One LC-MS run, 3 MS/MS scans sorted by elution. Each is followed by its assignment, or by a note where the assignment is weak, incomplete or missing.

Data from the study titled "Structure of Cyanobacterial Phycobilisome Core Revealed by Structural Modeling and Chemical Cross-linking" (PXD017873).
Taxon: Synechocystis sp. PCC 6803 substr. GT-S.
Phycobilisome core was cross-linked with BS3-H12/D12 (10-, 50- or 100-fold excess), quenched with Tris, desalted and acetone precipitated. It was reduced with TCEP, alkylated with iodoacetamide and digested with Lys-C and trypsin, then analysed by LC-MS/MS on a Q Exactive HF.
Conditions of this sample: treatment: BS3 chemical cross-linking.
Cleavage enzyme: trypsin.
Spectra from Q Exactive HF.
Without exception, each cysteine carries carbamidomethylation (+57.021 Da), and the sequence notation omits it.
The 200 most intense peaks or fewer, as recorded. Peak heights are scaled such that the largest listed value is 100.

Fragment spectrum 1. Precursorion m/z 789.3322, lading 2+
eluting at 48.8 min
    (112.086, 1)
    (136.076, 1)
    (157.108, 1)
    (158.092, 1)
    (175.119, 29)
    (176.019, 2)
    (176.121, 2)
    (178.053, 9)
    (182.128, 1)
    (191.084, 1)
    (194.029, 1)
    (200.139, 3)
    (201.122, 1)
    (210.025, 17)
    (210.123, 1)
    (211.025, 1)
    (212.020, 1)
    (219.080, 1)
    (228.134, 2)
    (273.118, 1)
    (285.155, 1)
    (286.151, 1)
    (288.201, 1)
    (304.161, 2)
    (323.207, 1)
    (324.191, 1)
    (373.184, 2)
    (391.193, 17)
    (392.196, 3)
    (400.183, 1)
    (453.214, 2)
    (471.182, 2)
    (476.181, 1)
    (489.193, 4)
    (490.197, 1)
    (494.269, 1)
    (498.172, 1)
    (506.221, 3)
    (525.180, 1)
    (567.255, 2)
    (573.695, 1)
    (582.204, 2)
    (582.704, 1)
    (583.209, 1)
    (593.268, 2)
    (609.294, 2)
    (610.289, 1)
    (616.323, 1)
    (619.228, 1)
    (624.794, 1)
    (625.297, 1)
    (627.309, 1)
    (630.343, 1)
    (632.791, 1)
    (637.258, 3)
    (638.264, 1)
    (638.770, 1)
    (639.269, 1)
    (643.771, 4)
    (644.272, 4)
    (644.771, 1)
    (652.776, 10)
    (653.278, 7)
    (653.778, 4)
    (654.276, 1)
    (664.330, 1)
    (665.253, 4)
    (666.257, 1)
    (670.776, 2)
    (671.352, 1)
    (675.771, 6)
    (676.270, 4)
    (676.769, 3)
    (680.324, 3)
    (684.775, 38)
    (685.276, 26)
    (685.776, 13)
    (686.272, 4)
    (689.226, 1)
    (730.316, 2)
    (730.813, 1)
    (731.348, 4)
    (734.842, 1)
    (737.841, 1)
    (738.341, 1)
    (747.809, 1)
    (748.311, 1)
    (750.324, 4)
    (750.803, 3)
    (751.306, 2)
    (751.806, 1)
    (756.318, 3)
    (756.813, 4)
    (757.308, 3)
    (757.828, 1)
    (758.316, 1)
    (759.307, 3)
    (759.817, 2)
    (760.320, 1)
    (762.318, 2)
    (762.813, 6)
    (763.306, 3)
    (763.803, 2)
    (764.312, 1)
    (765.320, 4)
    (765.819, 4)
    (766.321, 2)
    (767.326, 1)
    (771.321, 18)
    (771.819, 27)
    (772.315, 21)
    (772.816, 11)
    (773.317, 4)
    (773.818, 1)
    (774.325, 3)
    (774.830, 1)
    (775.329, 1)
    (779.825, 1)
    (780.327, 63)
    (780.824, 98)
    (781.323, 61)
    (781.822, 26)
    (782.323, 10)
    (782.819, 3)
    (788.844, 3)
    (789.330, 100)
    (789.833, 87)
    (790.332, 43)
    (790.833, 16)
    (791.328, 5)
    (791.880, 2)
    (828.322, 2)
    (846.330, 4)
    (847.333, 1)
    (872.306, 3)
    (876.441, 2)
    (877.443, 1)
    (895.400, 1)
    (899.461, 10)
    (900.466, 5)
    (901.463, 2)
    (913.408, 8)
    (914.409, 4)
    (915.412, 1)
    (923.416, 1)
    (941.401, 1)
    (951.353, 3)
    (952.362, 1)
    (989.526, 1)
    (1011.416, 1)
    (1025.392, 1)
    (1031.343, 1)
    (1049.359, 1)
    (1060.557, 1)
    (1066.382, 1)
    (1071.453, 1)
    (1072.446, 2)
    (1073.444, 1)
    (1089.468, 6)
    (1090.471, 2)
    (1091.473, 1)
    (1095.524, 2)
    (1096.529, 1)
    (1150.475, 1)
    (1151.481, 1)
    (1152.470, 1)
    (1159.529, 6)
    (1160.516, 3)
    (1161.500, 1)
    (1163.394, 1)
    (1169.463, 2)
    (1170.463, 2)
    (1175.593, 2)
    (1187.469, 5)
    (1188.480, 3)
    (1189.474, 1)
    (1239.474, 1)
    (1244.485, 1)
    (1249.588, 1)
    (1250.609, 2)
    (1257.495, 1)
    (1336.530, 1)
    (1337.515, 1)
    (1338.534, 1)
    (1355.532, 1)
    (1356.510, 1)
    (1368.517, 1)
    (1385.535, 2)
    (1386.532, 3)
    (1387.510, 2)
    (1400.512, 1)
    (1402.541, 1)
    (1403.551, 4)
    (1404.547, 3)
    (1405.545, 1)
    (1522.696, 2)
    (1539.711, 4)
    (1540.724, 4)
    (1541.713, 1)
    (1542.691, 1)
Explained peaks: 175.119 y1 +R, 304.161 y2 +E, 391.193 y3 +S, 506.221 y4 +D, 637.258 y5 +M, 913.408 y7 +YI, 1066.382 y8 +D(ca), 619.228 y10++ +GN, 675.771 y11++ +L, 228.134 b2 +QV, 665.253 b6, 828.322 b7 +Y, 941.401 b8 +I, 1072.446 b9 +M, 1187.469 b10 +D, 1403.551 b12 +SE, 157.108 y1-H2O, 158.092 y1-NH3, 286.151 y2-H2O, 373.184 y3-H2O, 489.193 y4-NH3, 895.400 y7-H2O, 1049.359 y8-NH3, 525.180 y8-NH3++, 1163.394 y9-NH3, 582.204 y9-NH3++, 210.123 b2-H2O, 323.207 b3-H2O, 324.191 b3-NH3, 494.269 b5-H2O, 1169.463 b10-H2O, 1385.535 b12-H2O, 1386.532 b12-NH3, 200.139 a2, 780.327 precursor-H2O++, 780.824 precursor-NH3++, 789.330 precursor++, 285.155 int. LGN, 112.086 Imm-R-NH3, 136.076 Imm-Y, 176.121 y1 isotope, 392.196 y3 isotope, 490.197 y4-NH3 isotope, 582.704 y9-NH3++ isotope, 583.209 y9-NH3++ 2nd isotope, 638.264 y5 isotope, 666.257 b6 isotope, 676.270 y11++ isotope, 676.769 y11++ 2nd isotope, 781.323 precursor-NH3++ isotope, 781.822 precursor-NH3++ 2nd isotope, 782.323 precursor-NH3++ 3rd isotope, 789.833 precursor++ isotope, 790.332 precursor++ 2nd isotope, 790.833 precursor++ 3rd isotope, 914.409 y7 isotope, 915.412 y7 2nd isotope, 1073.444 b9 isotope, 1188.480 b10 isotope, 1189.474 b10 2nd isotope, 1404.547 b12 isotope, 1405.545 b12 2nd isotope
Match: QVLGNDYIMDSER, carrying a calcium ion in place of two protons (+37.947 Da) at an undetermined site
Posterior probability: 0.90

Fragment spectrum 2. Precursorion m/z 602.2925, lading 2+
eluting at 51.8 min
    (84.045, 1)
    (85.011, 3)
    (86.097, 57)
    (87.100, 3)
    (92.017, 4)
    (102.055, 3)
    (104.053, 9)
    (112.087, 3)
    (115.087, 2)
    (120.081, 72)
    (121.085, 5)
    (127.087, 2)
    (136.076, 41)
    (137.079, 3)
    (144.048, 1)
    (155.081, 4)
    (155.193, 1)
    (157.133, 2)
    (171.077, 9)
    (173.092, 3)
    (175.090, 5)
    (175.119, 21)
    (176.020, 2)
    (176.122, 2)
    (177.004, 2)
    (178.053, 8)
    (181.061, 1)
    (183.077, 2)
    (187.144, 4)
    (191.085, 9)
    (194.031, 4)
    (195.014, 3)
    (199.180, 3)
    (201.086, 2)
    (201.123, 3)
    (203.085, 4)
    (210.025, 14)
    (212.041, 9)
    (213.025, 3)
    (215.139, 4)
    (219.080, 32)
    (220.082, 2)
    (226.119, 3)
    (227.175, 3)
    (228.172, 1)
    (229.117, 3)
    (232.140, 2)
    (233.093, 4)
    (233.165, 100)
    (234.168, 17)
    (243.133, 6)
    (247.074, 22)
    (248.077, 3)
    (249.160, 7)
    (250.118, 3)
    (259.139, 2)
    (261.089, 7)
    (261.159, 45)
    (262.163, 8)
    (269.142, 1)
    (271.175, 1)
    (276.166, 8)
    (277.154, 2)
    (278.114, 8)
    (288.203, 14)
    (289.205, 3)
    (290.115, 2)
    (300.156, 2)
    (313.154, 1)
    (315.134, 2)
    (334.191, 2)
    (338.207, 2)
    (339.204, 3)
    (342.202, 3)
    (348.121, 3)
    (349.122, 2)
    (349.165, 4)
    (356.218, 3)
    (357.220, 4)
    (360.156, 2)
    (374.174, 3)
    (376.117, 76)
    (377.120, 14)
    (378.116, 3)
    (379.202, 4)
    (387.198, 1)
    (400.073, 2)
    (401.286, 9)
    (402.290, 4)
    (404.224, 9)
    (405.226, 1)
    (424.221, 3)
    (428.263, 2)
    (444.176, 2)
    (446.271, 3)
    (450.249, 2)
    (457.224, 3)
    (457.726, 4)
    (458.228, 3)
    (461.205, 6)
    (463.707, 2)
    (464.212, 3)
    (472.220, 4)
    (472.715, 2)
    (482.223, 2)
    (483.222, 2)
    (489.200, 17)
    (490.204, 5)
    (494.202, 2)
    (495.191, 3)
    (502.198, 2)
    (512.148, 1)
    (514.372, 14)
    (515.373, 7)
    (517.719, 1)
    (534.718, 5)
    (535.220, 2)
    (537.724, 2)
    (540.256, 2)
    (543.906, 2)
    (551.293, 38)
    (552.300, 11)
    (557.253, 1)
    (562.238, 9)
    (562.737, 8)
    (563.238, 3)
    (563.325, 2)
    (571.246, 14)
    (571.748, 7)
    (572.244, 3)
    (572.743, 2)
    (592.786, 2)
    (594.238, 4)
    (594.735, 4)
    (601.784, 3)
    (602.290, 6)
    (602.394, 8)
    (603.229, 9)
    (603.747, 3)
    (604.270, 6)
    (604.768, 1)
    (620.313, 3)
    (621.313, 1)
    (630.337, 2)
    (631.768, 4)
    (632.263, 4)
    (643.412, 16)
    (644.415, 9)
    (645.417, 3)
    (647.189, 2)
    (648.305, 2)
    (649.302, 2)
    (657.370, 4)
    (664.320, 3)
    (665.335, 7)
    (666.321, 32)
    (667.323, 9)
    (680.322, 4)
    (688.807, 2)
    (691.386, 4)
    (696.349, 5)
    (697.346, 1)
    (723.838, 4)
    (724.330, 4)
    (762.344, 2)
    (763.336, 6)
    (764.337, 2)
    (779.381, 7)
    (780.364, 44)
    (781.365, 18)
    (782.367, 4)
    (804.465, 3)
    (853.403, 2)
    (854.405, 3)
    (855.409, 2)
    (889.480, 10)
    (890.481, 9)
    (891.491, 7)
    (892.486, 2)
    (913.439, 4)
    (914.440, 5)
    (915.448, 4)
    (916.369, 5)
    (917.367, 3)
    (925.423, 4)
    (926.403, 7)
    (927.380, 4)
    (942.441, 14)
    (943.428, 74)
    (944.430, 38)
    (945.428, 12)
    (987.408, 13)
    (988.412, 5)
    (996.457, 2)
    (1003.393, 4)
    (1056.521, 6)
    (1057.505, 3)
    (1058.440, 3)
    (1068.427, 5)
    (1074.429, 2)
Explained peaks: 175.119 y1 +R, 276.166 y2 +T, 404.224 y3 +Q, 551.293 y4 +F, 666.321 y5 +N(deam), 780.364 y6 +N, 943.428 y7 +Y, 472.220 y7++, 1056.521 y8 +L, 261.159 b2 +FL, 424.221 b3 +Y, 259.139 y2-NH3, 387.198 y3-NH3, 648.305 y5-H2O, 763.336 y6-NH3, 925.423 y7-H2O, 926.403 y7-NH3, 463.707 y7-NH3++, 233.165 a2, 602.290 precursor++, 249.160 int. LY-CO, 250.118 int. YN-CO, 277.154 int. LY, 278.114 int. YN, 84.045 Imm-Q-NH3, 86.097 Imm-L/I, 112.087 Imm-R-NH3, 120.081 Imm-F, 136.076 Imm-Y, 87.100 Imm-L/I isotope, 121.085 Imm-F isotope, 137.079 Imm-Y isotope, 176.122 y1 isotope, 234.168 a2 isotope, 262.163 b2 isotope, 405.226 y3 isotope, 552.300 y4 isotope, 667.323 y5 isotope, 764.337 y6-NH3 isotope, 781.365 y6 isotope, 782.367 y6 2nd isotope, 944.430 y7 isotope, 945.428 y7 2nd isotope
Match: FLYNN(deam)FQTR
Posterior probability: 0.95

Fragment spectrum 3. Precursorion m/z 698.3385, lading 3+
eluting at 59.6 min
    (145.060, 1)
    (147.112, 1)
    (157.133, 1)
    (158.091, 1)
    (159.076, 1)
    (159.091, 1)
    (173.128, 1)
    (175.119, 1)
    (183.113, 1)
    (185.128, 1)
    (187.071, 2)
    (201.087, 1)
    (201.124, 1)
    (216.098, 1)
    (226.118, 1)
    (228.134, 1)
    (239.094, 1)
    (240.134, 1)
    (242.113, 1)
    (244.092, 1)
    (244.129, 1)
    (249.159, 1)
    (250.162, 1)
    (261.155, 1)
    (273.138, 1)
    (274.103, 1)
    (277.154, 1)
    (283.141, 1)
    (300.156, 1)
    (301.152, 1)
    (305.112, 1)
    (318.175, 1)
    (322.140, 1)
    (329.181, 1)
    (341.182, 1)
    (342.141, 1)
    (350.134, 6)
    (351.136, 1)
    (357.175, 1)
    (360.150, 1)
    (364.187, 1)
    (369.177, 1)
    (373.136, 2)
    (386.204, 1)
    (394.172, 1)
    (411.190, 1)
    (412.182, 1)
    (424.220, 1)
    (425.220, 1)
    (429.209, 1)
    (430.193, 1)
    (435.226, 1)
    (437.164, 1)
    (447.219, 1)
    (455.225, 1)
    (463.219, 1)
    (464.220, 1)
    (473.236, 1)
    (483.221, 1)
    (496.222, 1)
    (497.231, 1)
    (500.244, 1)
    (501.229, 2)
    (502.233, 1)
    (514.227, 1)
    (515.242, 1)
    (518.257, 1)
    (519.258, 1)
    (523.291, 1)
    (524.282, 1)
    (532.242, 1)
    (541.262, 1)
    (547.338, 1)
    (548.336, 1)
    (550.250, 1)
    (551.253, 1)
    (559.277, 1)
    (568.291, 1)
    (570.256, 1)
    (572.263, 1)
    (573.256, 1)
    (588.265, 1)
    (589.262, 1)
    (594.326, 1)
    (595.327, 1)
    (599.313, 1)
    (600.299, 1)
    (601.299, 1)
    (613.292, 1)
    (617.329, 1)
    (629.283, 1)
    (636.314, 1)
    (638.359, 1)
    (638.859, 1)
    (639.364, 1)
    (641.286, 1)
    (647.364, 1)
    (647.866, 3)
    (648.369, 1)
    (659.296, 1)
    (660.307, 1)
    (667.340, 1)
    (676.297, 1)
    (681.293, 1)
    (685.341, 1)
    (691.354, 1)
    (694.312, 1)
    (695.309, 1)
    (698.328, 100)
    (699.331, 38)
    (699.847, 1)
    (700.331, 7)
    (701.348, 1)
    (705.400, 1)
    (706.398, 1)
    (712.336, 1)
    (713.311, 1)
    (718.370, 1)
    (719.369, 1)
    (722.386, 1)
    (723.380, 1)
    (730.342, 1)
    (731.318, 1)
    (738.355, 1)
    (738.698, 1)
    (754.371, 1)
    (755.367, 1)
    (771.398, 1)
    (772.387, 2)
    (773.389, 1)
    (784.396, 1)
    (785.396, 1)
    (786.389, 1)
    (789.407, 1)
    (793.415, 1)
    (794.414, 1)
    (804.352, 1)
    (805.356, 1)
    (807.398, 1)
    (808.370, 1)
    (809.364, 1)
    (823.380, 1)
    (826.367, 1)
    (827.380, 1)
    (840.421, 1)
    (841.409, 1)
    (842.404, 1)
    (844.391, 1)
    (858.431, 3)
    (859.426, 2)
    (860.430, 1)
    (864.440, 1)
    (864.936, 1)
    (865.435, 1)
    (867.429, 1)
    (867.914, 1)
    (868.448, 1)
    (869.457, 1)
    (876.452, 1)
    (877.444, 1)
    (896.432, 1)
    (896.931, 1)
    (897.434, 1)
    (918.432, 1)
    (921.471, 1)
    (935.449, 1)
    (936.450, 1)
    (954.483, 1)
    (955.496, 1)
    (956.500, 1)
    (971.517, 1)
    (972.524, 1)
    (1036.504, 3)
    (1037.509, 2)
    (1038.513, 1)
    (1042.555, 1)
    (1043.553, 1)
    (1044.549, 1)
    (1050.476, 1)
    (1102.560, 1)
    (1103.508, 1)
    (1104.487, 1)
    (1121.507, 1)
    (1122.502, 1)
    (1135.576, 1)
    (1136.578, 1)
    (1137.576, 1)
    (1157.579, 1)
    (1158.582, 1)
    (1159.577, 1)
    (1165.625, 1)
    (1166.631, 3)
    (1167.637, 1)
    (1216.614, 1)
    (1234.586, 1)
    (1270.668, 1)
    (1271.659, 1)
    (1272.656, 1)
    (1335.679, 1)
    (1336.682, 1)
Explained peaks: -
Match: no peptide assigned